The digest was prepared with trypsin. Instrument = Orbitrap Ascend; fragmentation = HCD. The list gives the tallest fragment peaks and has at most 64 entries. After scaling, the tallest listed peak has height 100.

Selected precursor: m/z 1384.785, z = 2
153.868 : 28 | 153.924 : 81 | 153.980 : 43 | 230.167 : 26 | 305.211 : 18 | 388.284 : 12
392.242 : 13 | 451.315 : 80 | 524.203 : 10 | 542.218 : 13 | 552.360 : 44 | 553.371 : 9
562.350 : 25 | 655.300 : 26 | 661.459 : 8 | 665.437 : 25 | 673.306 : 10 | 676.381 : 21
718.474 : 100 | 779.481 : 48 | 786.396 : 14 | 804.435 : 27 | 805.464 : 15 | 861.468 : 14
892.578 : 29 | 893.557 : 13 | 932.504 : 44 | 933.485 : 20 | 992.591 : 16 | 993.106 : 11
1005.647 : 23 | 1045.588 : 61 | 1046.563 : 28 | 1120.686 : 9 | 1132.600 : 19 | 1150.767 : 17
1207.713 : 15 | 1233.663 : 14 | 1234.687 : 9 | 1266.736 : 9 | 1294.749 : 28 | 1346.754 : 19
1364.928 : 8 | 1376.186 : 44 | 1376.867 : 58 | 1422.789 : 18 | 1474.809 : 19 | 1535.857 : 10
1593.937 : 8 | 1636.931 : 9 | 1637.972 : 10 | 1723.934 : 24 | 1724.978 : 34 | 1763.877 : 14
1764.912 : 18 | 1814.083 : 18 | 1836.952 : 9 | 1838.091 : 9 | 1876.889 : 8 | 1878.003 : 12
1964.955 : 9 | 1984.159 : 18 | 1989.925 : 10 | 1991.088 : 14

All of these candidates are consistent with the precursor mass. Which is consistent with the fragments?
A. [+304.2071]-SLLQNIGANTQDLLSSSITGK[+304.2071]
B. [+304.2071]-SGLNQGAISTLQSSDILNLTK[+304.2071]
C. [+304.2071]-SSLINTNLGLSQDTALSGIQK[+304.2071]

[+304.2071]-SGLNQGAISTLQSSDILNLTK[+304.2071] (B). Matched b and y ions: 2 for A, 19 for B and 2 for C.

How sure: fairly high
Interpreted peaks: 305.211 (tag ion) | 392.242 (b1) | 451.315 (y1) | 552.360 (y2) | 562.350 (b3) | 665.437 (y3) | 676.381 (b4) | 779.481 (y4) | 804.435 (b5) | 861.468 (b6) | 892.578 (y5) | 932.504 (b7) | 1005.647 (y6) | 1045.588 (b8) | 1120.686 (y7) | 1132.600 (b9) | 1207.713 (y8) | 1233.663 (b10) | 1294.749 (y9) | 1346.754 (b11) | 1422.789 (y10) | 1474.809 (b12) | 1535.857 (y11) | 1636.931 (y12) | 1723.934 (y13) | 1763.877 (b15)